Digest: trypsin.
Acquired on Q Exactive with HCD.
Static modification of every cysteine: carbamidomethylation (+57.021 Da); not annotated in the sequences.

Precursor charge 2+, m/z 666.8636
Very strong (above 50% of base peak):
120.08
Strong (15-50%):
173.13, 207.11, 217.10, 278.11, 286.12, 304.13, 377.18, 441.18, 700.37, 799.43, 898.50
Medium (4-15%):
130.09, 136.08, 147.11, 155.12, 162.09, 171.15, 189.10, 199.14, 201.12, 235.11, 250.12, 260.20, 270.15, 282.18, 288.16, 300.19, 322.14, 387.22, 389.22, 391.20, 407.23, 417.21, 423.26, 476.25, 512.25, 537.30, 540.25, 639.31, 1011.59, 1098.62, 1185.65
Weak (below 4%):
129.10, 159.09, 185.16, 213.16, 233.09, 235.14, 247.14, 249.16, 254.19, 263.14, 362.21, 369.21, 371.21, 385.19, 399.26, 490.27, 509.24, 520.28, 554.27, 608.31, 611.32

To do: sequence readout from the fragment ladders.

The precursor sits at m/z 666.8636 with charge 2+, so the neutral mass is 1331.713 Da.

The y-ion series, read from the C-terminus, with a start of 19.018 (water plus a proton):
y1 147.11: +128.09 = K
y2 260.20: +113.09 = L/I
y3 423.26: +163.06 = Y
y4 537.30: +114.04 = N
y5 700.37: +163.07 = Y
y6 799.43: +99.06 = V
y7 898.50: +99.07 = V
y8 1011.59: +113.09 = L/I
y9 1098.62: +87.03 = S
y10 1185.65: +87.03 = S
From: last y ion; to: whole peptide (MH+); difference: 147.07 = F

Beginning at a proton (1.007), read the b ions from the N-terminus:
b2 235.11: +234.10 = possibly A + Y, or F + S, or H + P
b3 322.14: +87.03 = S

Peptide: FSSIVVYNYIK | calculated mass: 1331.713 Da. The mass differences alone cannot distinguish L from I.

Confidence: secure
Matched peaks:
* 120.08 = F immonium
* 129.10 = y1-H2O
* 130.09 = y1-NH3
* 136.08 = Y immonium
* 147.11 = y1
* 171.15 = internal VV-CO
* 173.13 = internal SI-CO
* 185.16 = internal IV-CO
* 199.14 = internal VV
* 201.12 = internal SI
* 207.11 = a2
* 213.16 = internal IV
* 217.10 = b2-H2O
* 235.11 = b2
* 235.14 = internal VY-CO
* 250.12 = internal YN-CO
* 260.20 = y2
* 263.14 = internal VY
* 270.15 = internal SSI-H2O
* 278.11 = internal YN
* 282.18 = internal SIV-H2O
* 288.16 = internal SSI
* 300.19 = internal SIV
* 304.13 = b3-H2O
* 322.14 = b3
* 362.21 = internal VVY
* 377.18 = internal VYN
* 387.22 = internal SSIV
* 391.20 = internal NYI
* 399.26 = internal SIVV
* 417.21 = b4-H2O
* 423.26 = y3
* 441.18 = internal YNY
* 476.25 = internal VVYN
* 520.28 = y4-NH3
* 537.30 = y4
* 540.25 = internal VYNY
* 700.37 = y5
* 799.43 = y6
* 898.50 = y7
* 1011.59 = y8
* 1098.62 = y9
* 1185.65 = y10